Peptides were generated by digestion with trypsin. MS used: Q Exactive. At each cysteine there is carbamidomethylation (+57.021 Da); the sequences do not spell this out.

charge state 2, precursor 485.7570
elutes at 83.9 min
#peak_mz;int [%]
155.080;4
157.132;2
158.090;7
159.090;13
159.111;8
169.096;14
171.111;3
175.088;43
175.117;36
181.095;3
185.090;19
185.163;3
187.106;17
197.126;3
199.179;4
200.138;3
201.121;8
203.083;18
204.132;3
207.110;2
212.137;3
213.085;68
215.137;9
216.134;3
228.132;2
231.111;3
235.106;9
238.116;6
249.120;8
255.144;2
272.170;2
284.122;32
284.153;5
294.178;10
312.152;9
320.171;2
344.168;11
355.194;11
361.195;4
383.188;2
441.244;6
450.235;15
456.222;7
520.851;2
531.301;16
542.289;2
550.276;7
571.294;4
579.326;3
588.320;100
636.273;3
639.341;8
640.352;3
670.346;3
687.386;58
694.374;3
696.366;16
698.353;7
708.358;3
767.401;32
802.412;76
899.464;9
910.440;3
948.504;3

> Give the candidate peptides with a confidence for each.
  APDVGGLWR (prob. 99%)

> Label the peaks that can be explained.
{"158.09": "y(1)-NH3", "159.09": "imm W", "169.10": "b(2)", "171.11": "int GL", "175.12": "y(1)", "185.09": "int PD-CO", "213.09": "int PD", "228.13": "int GGL", "284.12": "b(3)", "312.15": "int PDV", "344.17": "y(2)-NH3", "355.19": "a(4)", "361.20": "y(2)", "383.19": "b(4)", "450.24": "y(8)²⁺", "531.30": "y(4)", "571.29": "y(5)-NH3", "588.32": "y(5)", "687.39": "y(6)", "802.41": "y(7)", "899.46": "y(8)"}

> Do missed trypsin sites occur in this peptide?
No, none.

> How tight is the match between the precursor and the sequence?
Compared with the calculated m/z (485.7589), the error amounts to -3.9 ppm.

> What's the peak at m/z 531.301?
m/z 531.301 is labelled y(4), which refers to the last 4 residues (GLWR), charge 1+.